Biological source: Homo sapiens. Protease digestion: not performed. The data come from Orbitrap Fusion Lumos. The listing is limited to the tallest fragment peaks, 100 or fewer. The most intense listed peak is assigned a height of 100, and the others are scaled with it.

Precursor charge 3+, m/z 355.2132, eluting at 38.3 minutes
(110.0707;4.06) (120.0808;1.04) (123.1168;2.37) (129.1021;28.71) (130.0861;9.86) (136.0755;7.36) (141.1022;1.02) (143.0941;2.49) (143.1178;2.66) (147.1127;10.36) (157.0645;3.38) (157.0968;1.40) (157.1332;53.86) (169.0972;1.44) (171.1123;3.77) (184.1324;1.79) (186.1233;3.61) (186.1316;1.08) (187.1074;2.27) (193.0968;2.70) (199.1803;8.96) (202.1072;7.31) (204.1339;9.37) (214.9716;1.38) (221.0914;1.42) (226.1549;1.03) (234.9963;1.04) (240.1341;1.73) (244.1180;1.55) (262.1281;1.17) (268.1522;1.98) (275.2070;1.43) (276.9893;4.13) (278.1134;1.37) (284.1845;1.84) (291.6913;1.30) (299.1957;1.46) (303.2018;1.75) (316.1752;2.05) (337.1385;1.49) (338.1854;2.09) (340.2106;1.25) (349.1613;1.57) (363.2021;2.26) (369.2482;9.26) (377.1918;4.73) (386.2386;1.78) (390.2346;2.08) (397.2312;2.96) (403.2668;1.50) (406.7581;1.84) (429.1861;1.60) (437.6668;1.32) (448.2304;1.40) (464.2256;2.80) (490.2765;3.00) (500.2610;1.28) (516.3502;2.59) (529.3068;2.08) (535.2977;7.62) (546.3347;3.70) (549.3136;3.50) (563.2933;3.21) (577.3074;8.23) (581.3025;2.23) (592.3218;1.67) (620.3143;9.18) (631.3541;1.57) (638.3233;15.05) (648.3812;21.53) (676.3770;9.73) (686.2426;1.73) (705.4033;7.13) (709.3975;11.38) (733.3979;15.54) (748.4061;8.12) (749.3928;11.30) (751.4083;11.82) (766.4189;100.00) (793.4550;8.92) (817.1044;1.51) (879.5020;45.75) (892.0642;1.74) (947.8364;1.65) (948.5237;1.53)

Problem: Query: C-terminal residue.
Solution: It is lysine (K).

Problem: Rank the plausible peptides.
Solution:
1. AILGYRSVGK | 99%

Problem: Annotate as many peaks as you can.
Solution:
- 129.1021: y1-H2O
- 130.0861: y1-NH3
- 136.0755: Imm-Y
- 143.1178: LG-CO internal
- 147.1127: y1
- 157.0968: VG internal
- 157.1332: a2
- 171.1123: LG internal
- 186.1233: y2-H2O
- 187.1074: y2-NH3
- 193.0968: GY-CO internal
- 204.1339: y2
- 221.0914: GY internal
- 303.2018: y3
- 377.1918: GYR internal
- 390.2346: y4
- 464.2256: GYRS internal
- 490.2765: LGYR internal
- 529.3068: y5-NH3
- 546.3347: y5
- 709.3975: y6
- 748.4061: y7-H2O
- 749.3928: y7-NH3
- 766.4189: y7
- 879.5020: y8

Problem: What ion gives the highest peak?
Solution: Peak at m/z 766.4189, assigned y7: the last 7 residues (GYRSVGK), charge 1+.